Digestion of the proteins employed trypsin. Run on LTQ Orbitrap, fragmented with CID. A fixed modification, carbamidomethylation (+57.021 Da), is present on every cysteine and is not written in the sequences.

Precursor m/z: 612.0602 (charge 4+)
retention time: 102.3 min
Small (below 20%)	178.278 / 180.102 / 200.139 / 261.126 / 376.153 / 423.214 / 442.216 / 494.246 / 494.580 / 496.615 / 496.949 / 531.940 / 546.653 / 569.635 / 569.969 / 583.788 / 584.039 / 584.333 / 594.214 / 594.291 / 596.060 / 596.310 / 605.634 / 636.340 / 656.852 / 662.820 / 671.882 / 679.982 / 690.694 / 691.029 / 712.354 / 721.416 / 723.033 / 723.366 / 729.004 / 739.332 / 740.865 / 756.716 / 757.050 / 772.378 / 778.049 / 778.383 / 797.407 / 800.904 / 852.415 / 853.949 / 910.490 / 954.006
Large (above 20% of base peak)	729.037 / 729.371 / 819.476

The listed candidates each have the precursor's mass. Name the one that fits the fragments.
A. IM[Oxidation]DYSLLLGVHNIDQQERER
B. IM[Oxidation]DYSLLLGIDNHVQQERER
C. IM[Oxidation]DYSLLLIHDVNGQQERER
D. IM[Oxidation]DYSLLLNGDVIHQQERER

A fits best.

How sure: firm, 99%
Peak assignments:
y6²⁺ 423.21
y9²⁺ 594.29
y10²⁺ 662.82
y10³⁺ 442.22
y11²⁺ 712.35
y12²⁺ 740.87
y12³⁺ 494.25
y13²⁺ 797.41
y13³⁺ 531.94
y14²⁺ 853.95
y14³⁺ 569.64
y15²⁺ 910.49
y16²⁺ 954.01
y16³⁺ 636.34
y17³⁺ 690.69
y18³⁺ 729.04
y19³⁺ 778.05
y19⁴⁺ 583.79
b2 261.13
b3 376.15
b6 739.33
b7 852.42
b14²⁺ 800.90
p-CH4SO⁴⁺ 596.06
y12³⁺ M+1 494.58
y14³⁺ M+1 569.97
y19⁴⁺ M+1 584.04
p-CH4SO⁴⁺ M+1 596.31
y17³⁺ M+1 691.03
y18³⁺ M+1 729.37
y19³⁺ M+1 778.38